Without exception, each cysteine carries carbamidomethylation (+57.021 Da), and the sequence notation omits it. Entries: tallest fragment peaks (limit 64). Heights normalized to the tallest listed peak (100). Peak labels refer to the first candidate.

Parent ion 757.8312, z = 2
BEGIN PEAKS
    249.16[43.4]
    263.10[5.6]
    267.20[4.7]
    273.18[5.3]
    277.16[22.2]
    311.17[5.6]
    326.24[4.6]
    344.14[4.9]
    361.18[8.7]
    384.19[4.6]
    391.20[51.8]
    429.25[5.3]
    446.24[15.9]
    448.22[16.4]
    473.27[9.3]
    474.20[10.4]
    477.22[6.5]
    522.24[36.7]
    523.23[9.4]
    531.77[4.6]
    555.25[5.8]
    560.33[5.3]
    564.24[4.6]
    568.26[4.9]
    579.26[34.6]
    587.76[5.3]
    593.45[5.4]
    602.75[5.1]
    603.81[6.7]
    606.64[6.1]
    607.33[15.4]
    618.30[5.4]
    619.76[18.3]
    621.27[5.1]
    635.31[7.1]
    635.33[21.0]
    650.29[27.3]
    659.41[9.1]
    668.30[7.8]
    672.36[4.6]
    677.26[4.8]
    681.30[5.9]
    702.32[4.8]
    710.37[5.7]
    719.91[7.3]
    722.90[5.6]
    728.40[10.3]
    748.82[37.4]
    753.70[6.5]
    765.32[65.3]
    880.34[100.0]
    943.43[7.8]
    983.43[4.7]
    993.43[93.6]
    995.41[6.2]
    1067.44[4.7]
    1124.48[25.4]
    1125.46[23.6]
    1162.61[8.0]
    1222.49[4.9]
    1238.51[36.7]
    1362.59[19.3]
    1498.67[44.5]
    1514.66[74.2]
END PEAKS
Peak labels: 361.18 y3 +GER, 448.22 y4 +S, 579.26 y5 +M, 650.29 y6 +A, 765.32 y7 +D, 880.34 y8 +D, 993.43 y9 +L, 1124.48 y10 +M, 1238.51 y11 +N, 619.76 y11++, 277.16 b2 +YL, 391.20 b3 +N, 522.24 b4 +M, 635.33 b5 +L, 1067.44 b9, 618.30 b5-NH3, 249.16 a2, 607.33 a5, 748.82 precursor-H2O++, 1514.66 precursor, 474.20 int NMLD
Peptide call: YLNMLDDAMSGER - almost certain, 99%
Formula: C62H99N17O23S2; Mass error: -4.1 ppm; Intensity explained: 69%; Bonds covered: 9 of 12; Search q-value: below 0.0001; Measured neutral mass: 1513.648 Da; Order not fixed by the main ion series: Y1-L2, G11-R13

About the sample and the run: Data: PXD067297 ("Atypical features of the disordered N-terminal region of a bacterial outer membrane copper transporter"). Taxonomy: Caulobacter vibrioides NA1000. Digested with trypsin. Acquired on timsTOF Pro.